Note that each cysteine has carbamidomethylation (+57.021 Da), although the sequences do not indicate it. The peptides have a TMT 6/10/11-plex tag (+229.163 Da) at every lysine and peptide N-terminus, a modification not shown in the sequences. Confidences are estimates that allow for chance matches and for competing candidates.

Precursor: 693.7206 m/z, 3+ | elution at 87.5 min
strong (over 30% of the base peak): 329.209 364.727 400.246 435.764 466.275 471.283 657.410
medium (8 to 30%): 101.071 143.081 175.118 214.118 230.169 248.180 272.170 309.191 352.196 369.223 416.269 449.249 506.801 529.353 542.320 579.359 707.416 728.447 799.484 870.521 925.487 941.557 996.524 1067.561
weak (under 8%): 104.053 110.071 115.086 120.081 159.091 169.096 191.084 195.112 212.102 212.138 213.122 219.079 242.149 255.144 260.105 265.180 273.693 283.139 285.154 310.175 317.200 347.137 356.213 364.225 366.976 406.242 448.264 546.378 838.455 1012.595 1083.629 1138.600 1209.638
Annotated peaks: 175.118 -> y1; 272.170 -> y2; 369.223 -> y3; 466.275 -> y4; 579.359 -> y5; 707.416 -> y6; 838.455 -> y7; 925.487 -> y8; 996.524 -> y9; 1067.561 -> y10; 1138.600 -> y11; 1209.638 -> y12; 317.200 -> b1; 416.269 -> b2; 529.353 -> b3; 657.410 -> b4; 728.447 -> b5; 799.484 -> b6; 870.521 -> b7; 941.557 -> b8; 1012.595 -> b9; 1083.629 -> b10; 255.144 -> y2-NH3; 352.196 -> y3-NH3; 448.264 -> y4-H2O; 449.249 -> y4-NH3; 115.086 -> internal-AA-CO; 143.081 -> internal-AA; 191.084 -> internal-SM-CO; 195.112 -> internal-PP; 214.118 -> internal-AAA; 219.079 -> internal-SM; 242.149 -> internal-LQ; 260.105 -> internal-MQ; 285.154 -> internal-AAAA; 347.137 -> internal-SMQ; 101.071 -> immonium Q; 104.053 -> immonium M; 230.169 -> intact tag
Best hit: SVLQAAAAAAASMQLPPPR
P(correct): 0.99
PTMs: only the fixed ones
Calculated mass: 2078.1509 Da
Precursor mass error: -5.3 ppm
Intensity explained: 50%
From protein: TOX high mobility group box family member 4 (Tox4, Q8BU11)
Location: 422-440
Residues whose order the peaks leave open: none

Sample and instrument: Sample source (organism): Mus musculus. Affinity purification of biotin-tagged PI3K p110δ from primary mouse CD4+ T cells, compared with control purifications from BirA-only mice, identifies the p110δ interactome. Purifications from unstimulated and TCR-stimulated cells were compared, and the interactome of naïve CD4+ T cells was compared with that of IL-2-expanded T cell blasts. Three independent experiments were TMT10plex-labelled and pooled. Recorded for this sample: material: CD4+ T cell blasts; extract: streptavidin affinity purification; mixed: p110δ-AviTag vs control pull-down, unstimulated vs TCR-stimulated. Protein cleavage by trypsin. Which instrument and fragmentation? Q Exactive Plus and HCD.